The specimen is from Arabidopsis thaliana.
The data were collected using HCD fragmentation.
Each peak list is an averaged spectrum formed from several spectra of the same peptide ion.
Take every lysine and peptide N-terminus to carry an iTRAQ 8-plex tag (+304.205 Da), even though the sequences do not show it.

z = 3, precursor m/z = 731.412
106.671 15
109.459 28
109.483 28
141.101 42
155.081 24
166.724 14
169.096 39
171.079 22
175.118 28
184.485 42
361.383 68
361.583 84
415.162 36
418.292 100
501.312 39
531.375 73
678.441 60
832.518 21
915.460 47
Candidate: LIFPGVGAFAPAMDVLNR, 90%
Share of listed intensity explained: 63%
Protein's organism: Arabidopsis thaliana
Order taken from the database: P4-G5, V6-A10, P11-D14, V15-N17
Explained peaks:
m/z 141.101: internal-AP-28
m/z 155.081: internal-PG
m/z 169.096: internal-AP
m/z 175.118: y1
m/z 415.162: internal-PAMD
m/z 418.292: b1
m/z 501.312: y4
m/z 531.375: b2
m/z 678.441: b3
m/z 832.518: b5
m/z 915.460: y8